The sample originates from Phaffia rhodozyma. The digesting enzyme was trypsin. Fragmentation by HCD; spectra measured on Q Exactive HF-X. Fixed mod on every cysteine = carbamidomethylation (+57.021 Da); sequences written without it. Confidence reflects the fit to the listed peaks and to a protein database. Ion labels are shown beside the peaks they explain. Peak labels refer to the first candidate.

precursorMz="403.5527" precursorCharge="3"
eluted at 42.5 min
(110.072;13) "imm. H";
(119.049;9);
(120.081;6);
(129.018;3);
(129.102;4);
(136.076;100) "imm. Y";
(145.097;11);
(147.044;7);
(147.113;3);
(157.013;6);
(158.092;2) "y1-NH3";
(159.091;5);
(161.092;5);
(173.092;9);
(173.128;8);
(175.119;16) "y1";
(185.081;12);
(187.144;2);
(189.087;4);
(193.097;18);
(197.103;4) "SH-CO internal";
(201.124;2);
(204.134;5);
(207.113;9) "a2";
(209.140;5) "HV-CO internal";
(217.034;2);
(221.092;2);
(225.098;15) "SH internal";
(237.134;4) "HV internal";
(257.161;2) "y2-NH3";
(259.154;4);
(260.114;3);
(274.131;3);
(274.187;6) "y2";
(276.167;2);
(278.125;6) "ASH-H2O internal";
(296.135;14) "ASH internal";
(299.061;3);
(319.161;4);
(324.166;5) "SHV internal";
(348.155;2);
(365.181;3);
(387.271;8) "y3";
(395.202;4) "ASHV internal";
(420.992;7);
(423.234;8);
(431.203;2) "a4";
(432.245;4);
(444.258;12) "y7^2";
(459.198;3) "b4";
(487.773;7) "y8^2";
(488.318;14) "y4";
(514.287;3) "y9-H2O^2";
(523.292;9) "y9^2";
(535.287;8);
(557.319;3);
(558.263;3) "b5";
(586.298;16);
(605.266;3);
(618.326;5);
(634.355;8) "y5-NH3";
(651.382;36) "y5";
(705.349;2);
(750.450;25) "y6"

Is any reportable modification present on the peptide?
No, nothing to report.

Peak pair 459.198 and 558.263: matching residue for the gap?
The match is valine (V): gap 99.065, residue mass 99.068.

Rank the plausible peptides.
YASHVYTLVR
P(correct): 0.99

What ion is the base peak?
m/z 136.076: imm. Y, the immonium ion of tyrosine.

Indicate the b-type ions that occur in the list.
b4 and b5.